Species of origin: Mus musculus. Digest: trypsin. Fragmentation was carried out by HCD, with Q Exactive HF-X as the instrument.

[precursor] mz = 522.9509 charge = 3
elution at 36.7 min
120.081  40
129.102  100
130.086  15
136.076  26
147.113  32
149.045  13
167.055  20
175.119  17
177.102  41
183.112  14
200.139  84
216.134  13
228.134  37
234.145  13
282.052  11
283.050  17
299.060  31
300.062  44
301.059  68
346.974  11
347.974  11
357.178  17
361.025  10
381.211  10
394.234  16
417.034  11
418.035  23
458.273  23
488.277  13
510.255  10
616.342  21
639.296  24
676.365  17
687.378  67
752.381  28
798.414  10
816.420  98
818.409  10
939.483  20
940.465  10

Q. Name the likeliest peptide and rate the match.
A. SKTKEQILEEFSK
Confidence: confident, 99%

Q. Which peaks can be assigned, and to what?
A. imm. F 120.081; y1-H2O 129.102; y1-NH3 130.086; y1 147.113; b2 216.134; y2 234.145; y3 381.211; y4 510.255; y5 639.296; y6 752.381

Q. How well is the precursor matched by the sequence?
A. Error +0.5 ppm vs. calculated m/z 522.9506.